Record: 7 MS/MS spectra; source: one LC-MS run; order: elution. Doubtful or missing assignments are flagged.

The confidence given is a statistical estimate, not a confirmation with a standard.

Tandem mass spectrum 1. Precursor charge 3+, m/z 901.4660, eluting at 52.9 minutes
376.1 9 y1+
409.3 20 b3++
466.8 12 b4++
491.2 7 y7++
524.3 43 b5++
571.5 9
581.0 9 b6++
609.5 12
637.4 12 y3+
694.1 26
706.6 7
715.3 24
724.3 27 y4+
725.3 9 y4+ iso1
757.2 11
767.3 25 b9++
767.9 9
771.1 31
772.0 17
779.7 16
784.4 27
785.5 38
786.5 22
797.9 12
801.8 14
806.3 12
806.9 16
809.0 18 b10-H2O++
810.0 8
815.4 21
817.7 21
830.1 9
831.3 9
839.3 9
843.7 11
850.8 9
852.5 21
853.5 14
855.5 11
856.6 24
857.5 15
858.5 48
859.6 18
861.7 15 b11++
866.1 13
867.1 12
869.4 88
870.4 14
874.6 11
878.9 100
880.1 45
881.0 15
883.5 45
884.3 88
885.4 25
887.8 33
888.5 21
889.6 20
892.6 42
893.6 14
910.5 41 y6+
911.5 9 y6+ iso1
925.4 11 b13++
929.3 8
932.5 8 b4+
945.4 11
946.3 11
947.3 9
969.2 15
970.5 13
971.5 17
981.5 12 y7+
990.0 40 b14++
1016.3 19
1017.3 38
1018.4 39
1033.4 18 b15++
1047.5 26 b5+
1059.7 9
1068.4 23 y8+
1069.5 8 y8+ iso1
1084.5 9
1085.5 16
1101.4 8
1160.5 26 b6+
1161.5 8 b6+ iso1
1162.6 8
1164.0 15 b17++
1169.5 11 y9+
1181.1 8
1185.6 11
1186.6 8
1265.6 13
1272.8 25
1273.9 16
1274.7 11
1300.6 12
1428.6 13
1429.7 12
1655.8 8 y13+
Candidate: [+229.1629]-DK[+229.1629]DDDLPQ[+0.9840]FTSAGESFNK[+229.1629] (prob. 0.95)
Mods: a TMT 6/10/11-plex tag on the N-terminus, a TMT 6/10/11-plex tag on K2, deamidation on Q8 and a TMT 6/10/11-plex tag on K18
Intensity explained: 24%
Observed mass: 2701.376 Da

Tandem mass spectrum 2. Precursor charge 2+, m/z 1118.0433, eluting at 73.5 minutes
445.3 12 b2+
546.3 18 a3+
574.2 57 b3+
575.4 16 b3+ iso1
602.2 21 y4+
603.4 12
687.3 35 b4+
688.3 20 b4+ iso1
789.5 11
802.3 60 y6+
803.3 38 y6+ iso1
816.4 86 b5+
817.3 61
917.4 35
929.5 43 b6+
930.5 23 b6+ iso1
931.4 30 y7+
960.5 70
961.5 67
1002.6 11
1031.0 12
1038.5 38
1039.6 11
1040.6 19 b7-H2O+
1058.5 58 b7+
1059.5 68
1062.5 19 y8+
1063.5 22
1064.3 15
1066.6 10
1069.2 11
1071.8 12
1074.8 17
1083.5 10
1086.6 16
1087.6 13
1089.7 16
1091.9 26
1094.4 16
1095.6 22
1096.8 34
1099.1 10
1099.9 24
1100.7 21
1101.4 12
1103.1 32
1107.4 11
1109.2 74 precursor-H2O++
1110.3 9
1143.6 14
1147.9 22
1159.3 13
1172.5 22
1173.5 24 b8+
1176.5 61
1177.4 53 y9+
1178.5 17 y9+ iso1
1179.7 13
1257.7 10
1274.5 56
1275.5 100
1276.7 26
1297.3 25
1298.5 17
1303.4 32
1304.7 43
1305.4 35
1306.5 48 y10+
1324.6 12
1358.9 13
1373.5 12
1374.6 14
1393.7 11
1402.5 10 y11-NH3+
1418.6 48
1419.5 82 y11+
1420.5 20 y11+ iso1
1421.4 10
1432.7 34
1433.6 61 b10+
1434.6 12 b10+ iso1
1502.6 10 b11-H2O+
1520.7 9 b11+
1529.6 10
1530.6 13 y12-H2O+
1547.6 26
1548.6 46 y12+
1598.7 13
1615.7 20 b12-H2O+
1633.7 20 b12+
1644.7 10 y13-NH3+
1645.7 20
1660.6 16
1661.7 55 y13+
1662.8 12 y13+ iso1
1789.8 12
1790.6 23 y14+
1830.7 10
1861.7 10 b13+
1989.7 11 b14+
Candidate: [+229.1629]-SQELELEN[+0.9840]MESIC[+125.0477]QAR (prob. 0.75) / [+229.1629]-SQELELENMESIC[+125.0477]QAR with an M+1 precursor (prob. 0.15)
Observed mass: 2234.072 Da

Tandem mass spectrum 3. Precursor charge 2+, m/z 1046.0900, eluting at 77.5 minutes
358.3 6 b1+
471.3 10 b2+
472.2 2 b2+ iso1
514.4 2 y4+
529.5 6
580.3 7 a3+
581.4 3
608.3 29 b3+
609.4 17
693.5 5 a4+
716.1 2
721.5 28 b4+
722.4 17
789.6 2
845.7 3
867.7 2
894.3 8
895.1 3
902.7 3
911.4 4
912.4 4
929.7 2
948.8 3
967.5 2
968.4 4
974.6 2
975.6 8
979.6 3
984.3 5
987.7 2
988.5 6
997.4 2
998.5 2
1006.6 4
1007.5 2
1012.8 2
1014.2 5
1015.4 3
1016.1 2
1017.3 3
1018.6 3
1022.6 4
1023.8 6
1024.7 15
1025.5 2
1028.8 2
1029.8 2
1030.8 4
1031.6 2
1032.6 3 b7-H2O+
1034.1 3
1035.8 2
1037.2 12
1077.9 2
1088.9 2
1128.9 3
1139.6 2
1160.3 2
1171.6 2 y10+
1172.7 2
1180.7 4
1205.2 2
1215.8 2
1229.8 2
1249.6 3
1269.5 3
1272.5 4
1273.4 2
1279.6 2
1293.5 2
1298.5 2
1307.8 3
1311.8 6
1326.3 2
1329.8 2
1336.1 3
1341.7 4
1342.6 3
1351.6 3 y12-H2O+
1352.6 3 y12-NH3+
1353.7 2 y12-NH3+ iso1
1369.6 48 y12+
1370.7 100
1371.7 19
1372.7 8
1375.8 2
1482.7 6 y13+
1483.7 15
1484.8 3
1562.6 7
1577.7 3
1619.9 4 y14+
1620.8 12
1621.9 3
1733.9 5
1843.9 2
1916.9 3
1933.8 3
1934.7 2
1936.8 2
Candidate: [+229.1629]-QLHIPTMENGPELILR with an M+1 precursor (prob. 0.75) / [+229.1629]-QLHIPTMEN[+0.9840]GPELILR (prob. 0.25)
Observed mass: 2090.165 Da (M+1 peak)

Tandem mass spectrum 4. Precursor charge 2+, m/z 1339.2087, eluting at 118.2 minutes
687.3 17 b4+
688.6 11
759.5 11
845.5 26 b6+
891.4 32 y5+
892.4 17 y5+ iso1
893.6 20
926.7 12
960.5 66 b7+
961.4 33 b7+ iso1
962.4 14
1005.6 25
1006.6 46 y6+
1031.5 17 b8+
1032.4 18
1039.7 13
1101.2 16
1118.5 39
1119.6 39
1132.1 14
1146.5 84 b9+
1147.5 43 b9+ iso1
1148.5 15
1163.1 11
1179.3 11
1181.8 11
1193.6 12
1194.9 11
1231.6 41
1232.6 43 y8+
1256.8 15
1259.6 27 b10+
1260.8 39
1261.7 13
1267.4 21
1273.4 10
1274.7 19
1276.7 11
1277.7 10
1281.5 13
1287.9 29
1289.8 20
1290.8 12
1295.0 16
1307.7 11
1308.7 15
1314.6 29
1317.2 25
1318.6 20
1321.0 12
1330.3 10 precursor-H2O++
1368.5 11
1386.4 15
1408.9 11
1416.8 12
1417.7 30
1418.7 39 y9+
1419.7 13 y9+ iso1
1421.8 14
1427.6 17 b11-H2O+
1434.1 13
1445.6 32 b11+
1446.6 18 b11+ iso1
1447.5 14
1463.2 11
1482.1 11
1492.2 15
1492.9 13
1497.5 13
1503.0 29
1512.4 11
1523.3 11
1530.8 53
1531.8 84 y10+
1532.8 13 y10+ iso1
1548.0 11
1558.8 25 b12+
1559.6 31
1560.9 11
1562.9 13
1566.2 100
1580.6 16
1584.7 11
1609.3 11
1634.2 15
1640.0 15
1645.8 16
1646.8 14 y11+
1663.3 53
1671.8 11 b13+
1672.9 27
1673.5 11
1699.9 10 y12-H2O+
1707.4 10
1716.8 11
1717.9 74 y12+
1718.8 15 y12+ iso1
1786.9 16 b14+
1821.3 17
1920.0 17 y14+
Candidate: [+229.1629]-ITENASDADLWLLN[+0.9840]SC[+125.0477]TVK[+229.1629] (prob. 0.60) / [+229.1629]-ITENASDADLWLLNSC[+125.0477]TVK[+229.1629] with an M+1 precursor (prob. 0.25)
Observed mass: 2676.403 Da

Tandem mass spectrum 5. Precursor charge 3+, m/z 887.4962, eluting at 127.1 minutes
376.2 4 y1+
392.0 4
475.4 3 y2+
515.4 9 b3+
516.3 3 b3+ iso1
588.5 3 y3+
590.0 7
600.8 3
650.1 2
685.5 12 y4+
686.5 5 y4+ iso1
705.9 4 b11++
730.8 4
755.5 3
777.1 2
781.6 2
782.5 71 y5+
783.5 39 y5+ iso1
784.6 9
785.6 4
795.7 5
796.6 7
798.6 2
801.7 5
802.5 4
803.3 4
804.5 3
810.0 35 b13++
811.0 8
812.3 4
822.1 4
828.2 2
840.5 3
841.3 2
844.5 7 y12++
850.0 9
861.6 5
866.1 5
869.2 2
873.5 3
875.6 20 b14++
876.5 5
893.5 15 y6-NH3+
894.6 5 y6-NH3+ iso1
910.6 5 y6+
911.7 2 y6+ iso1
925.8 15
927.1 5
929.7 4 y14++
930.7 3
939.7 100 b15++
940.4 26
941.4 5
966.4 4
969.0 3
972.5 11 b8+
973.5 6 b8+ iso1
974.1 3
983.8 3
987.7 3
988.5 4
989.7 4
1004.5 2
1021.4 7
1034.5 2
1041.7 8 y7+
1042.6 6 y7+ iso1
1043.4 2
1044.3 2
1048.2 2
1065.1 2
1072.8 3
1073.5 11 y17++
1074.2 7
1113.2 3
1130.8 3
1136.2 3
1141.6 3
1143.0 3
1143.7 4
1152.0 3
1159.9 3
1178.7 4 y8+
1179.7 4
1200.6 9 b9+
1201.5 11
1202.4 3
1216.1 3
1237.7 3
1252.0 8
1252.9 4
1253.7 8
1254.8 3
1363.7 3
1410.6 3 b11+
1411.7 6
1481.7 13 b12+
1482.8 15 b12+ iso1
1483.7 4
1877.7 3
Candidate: [+229.1629]-LGDGMVGLC[+125.0477]PLAHMQPPLVK[+229.1629] with an M+1 precursor (prob. 0.99)
Mods: a TMT 6/10/11-plex tag on the N-terminus, N-ethylmaleimide on C9 and a TMT 6/10/11-plex tag on K20
Intensity explained: 58%
Observed mass: 2659.467 Da (M+1 peak)

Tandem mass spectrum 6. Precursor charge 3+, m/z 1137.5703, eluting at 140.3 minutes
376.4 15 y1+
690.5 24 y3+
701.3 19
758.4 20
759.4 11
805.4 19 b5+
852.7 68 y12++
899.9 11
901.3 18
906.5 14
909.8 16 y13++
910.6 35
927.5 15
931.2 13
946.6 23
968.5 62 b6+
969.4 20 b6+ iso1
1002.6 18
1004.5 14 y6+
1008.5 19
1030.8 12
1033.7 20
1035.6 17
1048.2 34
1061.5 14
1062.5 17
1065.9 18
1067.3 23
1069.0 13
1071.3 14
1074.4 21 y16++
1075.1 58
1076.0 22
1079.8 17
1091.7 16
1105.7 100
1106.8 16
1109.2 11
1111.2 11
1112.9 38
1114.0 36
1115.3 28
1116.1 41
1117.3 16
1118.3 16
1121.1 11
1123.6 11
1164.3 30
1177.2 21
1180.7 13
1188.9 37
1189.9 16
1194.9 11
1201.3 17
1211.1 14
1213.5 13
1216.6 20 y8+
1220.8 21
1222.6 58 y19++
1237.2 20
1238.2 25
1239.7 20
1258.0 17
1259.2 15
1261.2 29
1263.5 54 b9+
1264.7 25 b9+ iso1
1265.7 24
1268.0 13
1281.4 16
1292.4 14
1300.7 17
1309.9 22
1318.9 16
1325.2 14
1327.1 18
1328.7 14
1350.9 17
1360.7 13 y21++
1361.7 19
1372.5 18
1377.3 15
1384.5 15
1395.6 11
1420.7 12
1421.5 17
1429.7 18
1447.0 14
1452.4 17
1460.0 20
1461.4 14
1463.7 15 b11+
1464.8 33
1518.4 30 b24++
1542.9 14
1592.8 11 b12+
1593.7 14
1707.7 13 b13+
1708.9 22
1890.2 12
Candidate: [+229.1629]-SFVQNYPVVSIEDPFDQDD[-18.0106]WGAWQK[+229.1629] (prob. 0.40) / [+229.1629]-SFVQNYPVVSIEDPFDQD[-18.0106]DWGAWQK[+229.1629] (prob. 0.40) / [+229.1629]-SFVQNYPVVSIEDPFD[-18.0106]QDDWGAWQK[+229.1629] (prob. 0.05)
Observed mass: 3409.689 Da

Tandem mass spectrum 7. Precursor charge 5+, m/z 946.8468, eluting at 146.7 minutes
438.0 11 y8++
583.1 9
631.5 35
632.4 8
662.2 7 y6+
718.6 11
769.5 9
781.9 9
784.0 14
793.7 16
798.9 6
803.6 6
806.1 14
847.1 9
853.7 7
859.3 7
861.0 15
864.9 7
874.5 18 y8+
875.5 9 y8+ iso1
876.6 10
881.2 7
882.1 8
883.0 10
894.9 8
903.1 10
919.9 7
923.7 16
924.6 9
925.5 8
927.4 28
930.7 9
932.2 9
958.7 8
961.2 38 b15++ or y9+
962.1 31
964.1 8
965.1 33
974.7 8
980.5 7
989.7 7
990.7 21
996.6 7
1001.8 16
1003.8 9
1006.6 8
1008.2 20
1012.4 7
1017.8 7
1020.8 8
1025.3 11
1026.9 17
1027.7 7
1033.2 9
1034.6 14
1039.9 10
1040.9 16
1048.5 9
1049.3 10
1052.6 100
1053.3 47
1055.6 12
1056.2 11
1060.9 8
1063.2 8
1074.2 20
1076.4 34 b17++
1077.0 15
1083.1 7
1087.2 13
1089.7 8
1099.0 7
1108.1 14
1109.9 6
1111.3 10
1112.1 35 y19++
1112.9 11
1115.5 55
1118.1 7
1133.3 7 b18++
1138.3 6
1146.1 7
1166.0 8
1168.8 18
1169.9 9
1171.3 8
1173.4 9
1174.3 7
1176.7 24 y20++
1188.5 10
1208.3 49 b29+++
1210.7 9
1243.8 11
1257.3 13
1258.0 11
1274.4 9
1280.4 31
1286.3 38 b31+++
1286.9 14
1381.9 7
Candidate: [+229.1629]-FAESTEISELSHNFVMVNLEDEEEPRDEDFSPDGGYIPR with an M+1 precursor (prob. 0.45)
Observed mass: 4729.198 Da (M+1 peak)

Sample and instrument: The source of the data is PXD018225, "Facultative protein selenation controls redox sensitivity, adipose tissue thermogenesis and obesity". Sample source (organism): Mus musculus. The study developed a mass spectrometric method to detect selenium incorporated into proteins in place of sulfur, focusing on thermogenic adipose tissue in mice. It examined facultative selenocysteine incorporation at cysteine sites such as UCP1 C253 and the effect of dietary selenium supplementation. The proteins underwent trypsin digestion. Peptides were fragmented with CID and the spectra were recorded on LTQ Orbitrap Velos. Fragments were measured at unit resolution, so match them within 0.5 m/z.